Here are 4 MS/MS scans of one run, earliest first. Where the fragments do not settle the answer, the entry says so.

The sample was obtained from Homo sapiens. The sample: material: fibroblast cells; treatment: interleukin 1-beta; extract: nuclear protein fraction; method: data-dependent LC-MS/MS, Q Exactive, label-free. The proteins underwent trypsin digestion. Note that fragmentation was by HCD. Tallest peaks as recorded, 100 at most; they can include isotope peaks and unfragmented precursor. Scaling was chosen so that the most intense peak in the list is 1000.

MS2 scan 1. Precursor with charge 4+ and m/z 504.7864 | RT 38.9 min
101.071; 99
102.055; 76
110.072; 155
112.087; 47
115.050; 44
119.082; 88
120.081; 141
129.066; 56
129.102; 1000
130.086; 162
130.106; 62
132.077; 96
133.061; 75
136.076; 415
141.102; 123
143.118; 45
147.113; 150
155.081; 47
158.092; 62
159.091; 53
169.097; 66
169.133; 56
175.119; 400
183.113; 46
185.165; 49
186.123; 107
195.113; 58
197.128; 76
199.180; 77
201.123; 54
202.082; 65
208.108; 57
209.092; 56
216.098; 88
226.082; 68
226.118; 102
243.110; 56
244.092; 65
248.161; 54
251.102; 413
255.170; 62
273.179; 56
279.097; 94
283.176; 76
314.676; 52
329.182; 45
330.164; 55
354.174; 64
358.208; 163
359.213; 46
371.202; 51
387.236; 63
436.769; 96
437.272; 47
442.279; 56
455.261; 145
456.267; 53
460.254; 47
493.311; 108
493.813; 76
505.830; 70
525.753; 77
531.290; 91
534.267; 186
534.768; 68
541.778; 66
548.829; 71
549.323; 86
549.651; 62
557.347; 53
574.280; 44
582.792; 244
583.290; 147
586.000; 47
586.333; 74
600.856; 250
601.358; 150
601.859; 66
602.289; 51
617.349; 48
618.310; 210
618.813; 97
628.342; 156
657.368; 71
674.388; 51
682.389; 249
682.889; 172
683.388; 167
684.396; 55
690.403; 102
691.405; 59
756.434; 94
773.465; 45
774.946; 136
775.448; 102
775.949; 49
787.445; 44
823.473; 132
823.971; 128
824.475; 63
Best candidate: KNQPGKYSQLVVETIRR
Confidence in the match: fairly confident
Modified residues: none | Error: -5.5 ppm | Order taken from the database: K1-Q3, G5-K6, T14-R16
Fragment annotation: 175.119 = y1; 273.179 = y4²⁺; 674.388 = y5; 773.465 = y6; 387.236 = y6²⁺; 436.769 = y7²⁺; 493.311 = y8²⁺; 557.347 = y9²⁺; 600.856 = y10²⁺; 682.389 = y11²⁺; 455.261 = y11³⁺; 774.946 = y13²⁺; 823.473 = y14²⁺; 549.323 = y14³⁺; 371.202 = b3; 158.092 = y1-NH3; 657.368 = y5-NH3; 329.182 = y5-NH3²⁺; 756.434 = y6-NH3; 548.829 = y9-NH3²⁺; 226.118 = b2-NH3; 354.174 = b3-NH3; 283.176 = internal PGK; 330.164 = internal VET; 101.071 = Imm-Q; 102.055 = Imm-E; 112.087 = Imm-R-NH3; 136.076 = Imm-Y; 437.272 = y7²⁺ 13C; 493.813 = y8²⁺ 13C; 601.358 = y10²⁺ 13C; 601.859 = y10²⁺ 13C2; 682.889 = y11²⁺ 13C; 683.388 = y11²⁺ 13C2; 775.448 = y13²⁺ 13C; 775.949 = y13²⁺ 13C2; 823.971 = y14²⁺ 13C; 824.475 = y14²⁺ 13C2

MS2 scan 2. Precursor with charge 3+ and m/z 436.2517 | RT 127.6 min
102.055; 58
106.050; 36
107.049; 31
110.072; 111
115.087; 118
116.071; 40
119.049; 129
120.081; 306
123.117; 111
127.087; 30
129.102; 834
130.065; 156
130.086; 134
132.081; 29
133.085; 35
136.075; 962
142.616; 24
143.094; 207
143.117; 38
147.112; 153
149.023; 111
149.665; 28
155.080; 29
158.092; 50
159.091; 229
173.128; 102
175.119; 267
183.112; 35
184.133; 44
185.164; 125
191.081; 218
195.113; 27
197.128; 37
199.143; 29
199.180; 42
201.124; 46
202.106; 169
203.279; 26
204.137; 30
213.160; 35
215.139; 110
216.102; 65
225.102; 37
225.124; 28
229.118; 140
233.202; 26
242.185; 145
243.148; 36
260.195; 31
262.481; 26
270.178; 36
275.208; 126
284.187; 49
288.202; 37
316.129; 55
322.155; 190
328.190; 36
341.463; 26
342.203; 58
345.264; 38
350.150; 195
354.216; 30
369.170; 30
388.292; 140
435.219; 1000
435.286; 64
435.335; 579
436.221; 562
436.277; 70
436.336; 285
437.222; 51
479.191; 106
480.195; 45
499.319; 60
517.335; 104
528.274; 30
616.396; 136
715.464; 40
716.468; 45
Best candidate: YWELVVELKK
Confidence in the match: confident
Modified residues: none | Error: -0.0 ppm | Order taken from the database: Y1-W2
Fragment annotation: 147.112 = y1; 275.208 = y2; 388.292 = y3; 517.335 = y4; 616.396 = y5; 715.464 = y6; 350.150 = b2; 479.191 = b3; 129.102 = y1-H2O; 130.086 = y1-NH3; 499.319 = y4-H2O; 322.155 = a2; 342.203 = internal ELV; 102.055 = Imm-E; 136.075 = Imm-Y; 159.091 = Imm-W; 480.195 = b3 13C

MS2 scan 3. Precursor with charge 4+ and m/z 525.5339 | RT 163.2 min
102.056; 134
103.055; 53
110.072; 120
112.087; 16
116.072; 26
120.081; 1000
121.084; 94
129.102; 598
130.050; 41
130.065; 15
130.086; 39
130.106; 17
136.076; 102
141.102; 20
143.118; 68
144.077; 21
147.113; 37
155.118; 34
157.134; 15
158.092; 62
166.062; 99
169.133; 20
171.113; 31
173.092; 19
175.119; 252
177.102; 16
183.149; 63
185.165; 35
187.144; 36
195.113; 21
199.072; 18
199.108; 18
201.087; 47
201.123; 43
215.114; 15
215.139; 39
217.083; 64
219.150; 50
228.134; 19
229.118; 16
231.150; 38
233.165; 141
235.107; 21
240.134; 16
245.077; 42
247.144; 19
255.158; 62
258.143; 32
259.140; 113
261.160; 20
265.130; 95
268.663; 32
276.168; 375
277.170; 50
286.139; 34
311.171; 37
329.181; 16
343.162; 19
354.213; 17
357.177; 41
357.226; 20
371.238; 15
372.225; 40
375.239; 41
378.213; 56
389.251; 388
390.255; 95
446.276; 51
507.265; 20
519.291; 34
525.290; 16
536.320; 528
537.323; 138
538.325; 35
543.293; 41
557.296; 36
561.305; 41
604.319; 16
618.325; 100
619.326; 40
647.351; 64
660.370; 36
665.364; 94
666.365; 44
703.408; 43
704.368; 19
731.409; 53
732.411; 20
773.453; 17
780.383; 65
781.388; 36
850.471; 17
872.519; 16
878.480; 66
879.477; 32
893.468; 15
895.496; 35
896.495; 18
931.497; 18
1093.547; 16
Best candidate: KFVADGIFKAELN[Deamidated]EFLTR
Confidence in the match: confident
Modified residues: deamidation on N13 | Error: -1.6 ppm | Order taken from the database: K1-F2, A10-E11, L16-T17
Fragment annotation: 175.119 = y1; 389.251 = y3; 536.320 = y4; 268.663 = y4²⁺; 665.364 = y5; 780.383 = y6; 893.468 = y7; 1093.547 = y9; 276.168 = b2; 375.239 = b3; 446.276 = b4; 561.305 = b5; 618.325 = b6; 731.409 = b7; 878.480 = b8; 660.370 = b12²⁺; 158.092 = y1-NH3; 371.238 = y3-H2O; 372.225 = y3-NH3; 519.291 = y4-NH3; 647.351 = y5-H2O; 259.140 = b2-NH3; 357.226 = b3-H2O; 543.293 = b5-H2O; 143.118 = internal VA-CO; 171.113 = internal VA; 173.092 = internal AE-CO; 187.144 = internal LT-CO; 201.087 = internal AE; 201.123 = internal LN[Deamidated]-CO; 215.139 = internal LT; 217.083 = internal N[Deamidated]E-CO; 219.150 = internal FV-CO; 229.118 = internal LN[Deamidated]; 233.165 = internal IF-CO; 245.077 = internal N[Deamidated]E; 247.144 = internal FV; 261.160 = internal IF; 286.139 = internal VAD; 311.171 = internal KAE-H2O; 329.181 = internal KAE; 343.162 = internal VADG; 357.177 = internal ADGI; 102.056 = Imm-E; 112.087 = Imm-R-NH3; 120.081 = Imm-F; 121.084 = Imm-F 13C; 277.170 = b2 13C; 390.255 = y3 13C; 537.323 = y4 13C; 538.325 = y4 13C2; 619.326 = b6 13C; 666.365 = y5 13C; 732.411 = b7 13C; 781.388 = y6 13C; 879.477 = b8 13C

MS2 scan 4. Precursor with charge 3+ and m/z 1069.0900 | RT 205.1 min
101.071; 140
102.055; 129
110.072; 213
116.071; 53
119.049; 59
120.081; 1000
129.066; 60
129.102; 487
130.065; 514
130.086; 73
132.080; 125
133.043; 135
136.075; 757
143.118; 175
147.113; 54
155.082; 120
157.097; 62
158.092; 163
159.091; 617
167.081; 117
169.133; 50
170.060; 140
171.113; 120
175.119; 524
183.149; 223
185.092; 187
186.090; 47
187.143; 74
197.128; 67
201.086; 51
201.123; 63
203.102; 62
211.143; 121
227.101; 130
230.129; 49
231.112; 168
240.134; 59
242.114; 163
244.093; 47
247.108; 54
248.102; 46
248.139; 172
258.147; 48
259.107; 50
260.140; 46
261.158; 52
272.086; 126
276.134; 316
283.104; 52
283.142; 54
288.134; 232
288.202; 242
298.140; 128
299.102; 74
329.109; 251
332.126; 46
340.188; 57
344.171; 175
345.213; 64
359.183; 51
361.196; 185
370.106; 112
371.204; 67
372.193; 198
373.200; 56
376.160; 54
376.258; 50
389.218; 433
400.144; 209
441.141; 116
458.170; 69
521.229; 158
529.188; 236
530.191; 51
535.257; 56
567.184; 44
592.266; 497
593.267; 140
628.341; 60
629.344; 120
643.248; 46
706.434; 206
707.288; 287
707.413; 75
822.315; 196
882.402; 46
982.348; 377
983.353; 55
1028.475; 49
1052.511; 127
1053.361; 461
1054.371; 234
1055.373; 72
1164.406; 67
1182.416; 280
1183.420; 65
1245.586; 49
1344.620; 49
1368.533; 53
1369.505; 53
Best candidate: QFLYGGC[Carbamidomethyl]EGNANN[Deamidated]FYTWEAC[Carbamidomethyl]DDAC[Carbamidomethyl]WR
Confidence in the match: doubtful
Other possibilities: QFLYGGC[Carbamidomethyl]EGNAN[Deamidated]NFYTWEAC[Carbamidomethyl]DDAC[Carbamidomethyl]WR (doubtful); QFLYGGC[Carbamidomethyl]EGN[Deamidated]ANNFYTWEAC[Carbamidomethyl]DDAC[Carbamidomethyl]WR (doubtful)
The fragments leave the site open.
Fragment annotation under the best match: 175.119 = y1; 361.196 = y2; 521.229 = y3; 592.266 = y4; 707.288 = y5; 822.315 = y6; 982.348 = y7; 1182.416 = y9; 276.134 = b2; 389.218 = b3; 158.092 = y1-NH3; 344.171 = y2-NH3; 1164.406 = y9-H2O; 259.107 = b2-NH3; 371.204 = b3-H2O; 372.193 = b3-NH3; 535.257 = b4-NH3; 101.071 = a1; 248.139 = a2; 201.086 = internal EA; 260.140 = internal TW-CO; 261.158 = internal FL; 288.134 = internal TW; 102.055 = Imm-E; 120.081 = Imm-F; 133.043 = Imm-C(cam); 136.075 = Imm-Y; 159.091 = Imm-W; 373.200 = b3-NH3 13C; 593.267 = y4 13C; 983.353 = y7 13C; 1183.420 = y9 13C